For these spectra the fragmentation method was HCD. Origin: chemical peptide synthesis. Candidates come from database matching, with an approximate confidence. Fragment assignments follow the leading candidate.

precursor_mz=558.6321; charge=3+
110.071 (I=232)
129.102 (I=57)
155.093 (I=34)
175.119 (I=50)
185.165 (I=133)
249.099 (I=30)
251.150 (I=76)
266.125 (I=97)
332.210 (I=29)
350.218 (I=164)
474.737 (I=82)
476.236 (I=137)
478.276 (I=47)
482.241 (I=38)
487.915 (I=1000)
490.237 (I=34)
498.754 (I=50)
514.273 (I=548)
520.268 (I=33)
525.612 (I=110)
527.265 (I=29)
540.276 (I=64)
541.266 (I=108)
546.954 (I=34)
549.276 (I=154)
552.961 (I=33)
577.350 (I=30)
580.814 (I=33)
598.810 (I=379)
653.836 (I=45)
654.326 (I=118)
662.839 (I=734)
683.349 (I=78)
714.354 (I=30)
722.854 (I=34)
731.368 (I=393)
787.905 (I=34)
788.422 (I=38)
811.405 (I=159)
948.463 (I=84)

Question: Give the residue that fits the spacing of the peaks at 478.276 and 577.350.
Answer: The step is 99.074; valine (V) has residue mass 99.068 and matches it.

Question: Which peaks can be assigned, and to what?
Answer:
ion	m/z
y(1)	175.119
y(4)	514.273
y(8)++	498.754
y(9)++	549.276
y(10)++	598.810
y(11)++	662.839
y(12)++	731.368
y(12)+++	487.915
y(13)++	787.905
y(13)+++	525.612
b(3)	350.218
b(4)	478.276
b(5)	577.350
b(10)++	580.814
y(8)-NH3++	490.237
y(9)-H2O++	540.276
y(11)-H2O++	653.836
y(11)-NH3++	654.326
y(12)-NH3++	722.854
b(3)-H2O	332.210
a(2)	185.165
prec-NH3+++	552.961
internal LH	251.150
internal HQ	266.125
H immonium	110.071

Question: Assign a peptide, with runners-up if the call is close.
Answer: VLHQVTPNRDPQNR - almost certain, 99%